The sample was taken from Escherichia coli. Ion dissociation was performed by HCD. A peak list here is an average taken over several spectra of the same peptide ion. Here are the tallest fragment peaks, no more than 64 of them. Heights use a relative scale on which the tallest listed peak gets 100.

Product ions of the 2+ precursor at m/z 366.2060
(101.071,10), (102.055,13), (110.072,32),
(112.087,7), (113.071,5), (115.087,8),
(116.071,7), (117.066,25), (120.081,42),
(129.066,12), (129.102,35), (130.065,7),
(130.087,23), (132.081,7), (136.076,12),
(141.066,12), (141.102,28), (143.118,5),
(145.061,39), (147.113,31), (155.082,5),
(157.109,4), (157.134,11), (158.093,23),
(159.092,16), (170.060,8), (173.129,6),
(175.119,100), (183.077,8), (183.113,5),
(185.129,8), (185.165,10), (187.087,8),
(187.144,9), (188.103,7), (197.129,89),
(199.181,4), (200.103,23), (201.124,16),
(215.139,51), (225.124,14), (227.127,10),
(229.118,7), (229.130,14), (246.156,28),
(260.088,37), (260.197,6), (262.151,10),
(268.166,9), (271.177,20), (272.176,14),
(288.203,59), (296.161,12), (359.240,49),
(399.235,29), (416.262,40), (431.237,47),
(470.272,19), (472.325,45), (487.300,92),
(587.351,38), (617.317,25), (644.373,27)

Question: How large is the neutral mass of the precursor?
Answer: Multiplying (m/z − 1.00728) by 2 gives a neutral mass of 730.397 Da.

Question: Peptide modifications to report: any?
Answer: The answer is no.

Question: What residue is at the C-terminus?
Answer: Arginine, symbol R.

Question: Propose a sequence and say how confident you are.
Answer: SGDLLAR [very high]

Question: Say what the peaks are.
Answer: immonium R-NH3 112.087, a2 117.066, b2 145.061, y1-H2O 157.109, y1-NH3 158.093, y1 175.119, y2-NH3 229.130, y2 246.156, b3 260.088, y3 359.240, y4 472.325, y5 587.351, y6 644.373

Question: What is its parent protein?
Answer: [Ribosomal protein uS5]-alanine N-acetyltransferase (rimJ, P0A948), residues 152 to 158.

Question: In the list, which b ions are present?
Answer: b2 and b3.

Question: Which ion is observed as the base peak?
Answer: m/z 175.119 is y1: the last residue (R), charge 1+.